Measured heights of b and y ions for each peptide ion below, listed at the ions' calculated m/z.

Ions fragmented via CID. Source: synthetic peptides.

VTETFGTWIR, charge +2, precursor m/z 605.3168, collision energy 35
175.119 3 y1
201.123 11 b2
288.203 11 y2
330.166 5 b3
390.214 1 y6(2+)
431.214 16 b4
474.282 23 y3
505.259 16 y8(2+)
555.783 15 y9(2+)
575.330 16 y4
578.282 28 b5
632.352 100 y5
635.304 5 b6
736.351 6 b7
779.420 49 y6
880.468 42 y7
922.430 6 b8
1009.510 53 y8
1035.515 8 b9
1110.558 5 y9

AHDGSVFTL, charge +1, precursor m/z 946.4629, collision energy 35
324.130 4 b3
380.218 2 y3
381.152 4 b4
468.184 10 b5
567.252 56 b6
623.340 2 y6
714.321 100 b7
738.367 8 y7
815.368 86 b8
875.426 5 y8

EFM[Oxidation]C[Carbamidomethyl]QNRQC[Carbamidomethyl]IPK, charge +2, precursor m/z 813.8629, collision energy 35
244.166 28 y2
277.118 1 b2
357.250 8 y3
401.224 2 y6(2+)
424.154 2 b3
458.245 4 y7(2+)
517.280 9 y4
522.274 4 y8(2+)
555.726 9 b8(2+)
584.184 8 b4
602.290 4 y9(2+)
635.742 12 b9(2+)
645.339 4 y5
675.807 1 y10(2+)
692.284 6 b10(2+)
712.243 8 b5
749.342 48 y11(2+)
801.440 4 y6
915.483 4 y7
982.387 7 b7
1043.542 2 y8
1110.446 4 b8
1203.572 3 y9
1270.476 6 b9
1383.560 100 b10

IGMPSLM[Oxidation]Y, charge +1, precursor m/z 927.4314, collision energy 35
329.117 3 y2
442.201 4 y3
486.238 5 b5
599.322 22 b6
626.285 100 y5
746.358 37 b7
757.326 18 y6
814.347 2 y7

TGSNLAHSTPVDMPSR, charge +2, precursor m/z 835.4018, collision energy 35
359.204 11 y3
360.151 3 b4
435.209 1 b9(2+)
473.235 7 b5
490.244 100 y4
544.273 6 b6
563.769 4 y10(2+)
590.783 6 b12(2+)
599.288 3 y11(2+)
605.271 8 y5
655.830 2 y12(2+)
656.304 2 b13(2+)
681.331 23 b7
704.340 4 y6
712.851 4 y13(2+)
756.367 8 y14(2+)
768.363 16 b8
784.878 3 y15(2+)
801.392 52 y7
869.411 21 b9
902.440 26 y8
989.472 58 y9
1065.532 6 b11
1126.531 63 y10
1180.559 90 b12
1197.568 32 y11
1310.652 2 y12
1311.600 16 b13
1424.695 1 y13
1495.685 2 b15

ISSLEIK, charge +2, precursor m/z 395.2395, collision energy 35
147.113 3 y1
201.123 35 b2
260.197 23 y2
389.239 1 y3
502.324 7 y4
530.282 9 b5
589.356 100 y5
643.366 2 b6
676.388 59 y6